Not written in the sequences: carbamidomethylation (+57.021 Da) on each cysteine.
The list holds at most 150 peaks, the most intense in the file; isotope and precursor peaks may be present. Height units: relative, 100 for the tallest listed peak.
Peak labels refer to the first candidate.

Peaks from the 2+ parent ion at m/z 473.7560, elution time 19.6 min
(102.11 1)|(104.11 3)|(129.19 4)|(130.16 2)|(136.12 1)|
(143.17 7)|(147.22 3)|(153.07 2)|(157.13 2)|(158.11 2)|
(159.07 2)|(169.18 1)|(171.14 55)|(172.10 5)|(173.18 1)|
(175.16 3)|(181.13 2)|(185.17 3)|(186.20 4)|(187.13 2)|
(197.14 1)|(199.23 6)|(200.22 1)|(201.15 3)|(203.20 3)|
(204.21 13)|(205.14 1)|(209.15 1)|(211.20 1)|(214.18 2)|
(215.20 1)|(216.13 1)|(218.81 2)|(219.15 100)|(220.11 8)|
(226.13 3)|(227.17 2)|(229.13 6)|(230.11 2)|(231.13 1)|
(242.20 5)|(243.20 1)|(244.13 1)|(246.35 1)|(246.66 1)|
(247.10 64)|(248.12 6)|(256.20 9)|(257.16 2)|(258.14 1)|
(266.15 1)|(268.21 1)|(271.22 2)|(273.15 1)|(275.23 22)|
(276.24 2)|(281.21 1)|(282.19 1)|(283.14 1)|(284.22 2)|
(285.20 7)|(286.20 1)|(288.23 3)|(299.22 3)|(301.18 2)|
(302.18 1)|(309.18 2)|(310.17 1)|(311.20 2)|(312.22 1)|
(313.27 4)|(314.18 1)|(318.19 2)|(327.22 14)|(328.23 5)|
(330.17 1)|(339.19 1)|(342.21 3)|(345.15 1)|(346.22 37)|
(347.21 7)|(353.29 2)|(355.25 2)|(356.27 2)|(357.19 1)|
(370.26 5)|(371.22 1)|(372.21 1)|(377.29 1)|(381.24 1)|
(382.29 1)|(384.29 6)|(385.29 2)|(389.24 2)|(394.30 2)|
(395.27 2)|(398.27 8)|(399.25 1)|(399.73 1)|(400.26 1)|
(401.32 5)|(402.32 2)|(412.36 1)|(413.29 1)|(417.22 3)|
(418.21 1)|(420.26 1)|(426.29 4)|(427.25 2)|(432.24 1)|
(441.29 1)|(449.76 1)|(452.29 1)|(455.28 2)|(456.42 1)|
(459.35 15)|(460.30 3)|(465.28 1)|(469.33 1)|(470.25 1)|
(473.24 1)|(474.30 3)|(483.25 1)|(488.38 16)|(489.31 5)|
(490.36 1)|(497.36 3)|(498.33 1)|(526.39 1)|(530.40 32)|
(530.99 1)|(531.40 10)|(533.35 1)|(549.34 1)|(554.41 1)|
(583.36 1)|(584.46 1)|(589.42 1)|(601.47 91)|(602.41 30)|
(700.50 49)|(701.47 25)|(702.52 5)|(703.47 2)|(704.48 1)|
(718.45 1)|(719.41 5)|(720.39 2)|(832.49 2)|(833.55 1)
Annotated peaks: {"104.11": "immonium M", "129.19": "y1-H2O", "147.22": "y1", "186.20": "y2-H2O", "204.21": "y2", "219.15": "a2", "229.13": "b2-H2O", "247.10": "b2", "275.23": "y3", "346.22": "y4 or b3", "389.24": "a4", "417.22": "b4", "418.21": "b4 13C", "459.35": "y5", "488.38": "b5", "489.31": "b5 13C", "530.40": "y6", "601.47": "y7", "602.41": "y7 13C", "700.50": "y8", "701.47": "y8 13C"}
Sequence: DMVAAIAAGK - 99%
Molecular formula: C40H71N11O13S
Error: +2.2 ppm
From protein: Exosome complex component Rrp41 (rrp41, A9A5C9)
Protein positions: 157-166
Organism: Nitrosopumilus maritimus
Order not fixed by the main ion series: D1-M2, I6-A7

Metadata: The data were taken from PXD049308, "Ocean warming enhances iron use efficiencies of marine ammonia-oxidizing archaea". The sample material stems from Nitrosopumilus maritimus SCM1. Digestion of the proteins employed trypsin. The instrument in this experiment was Orbitrap Fusion. Low-resolution MS/MS; allow 0.5 m/z on fragment masses.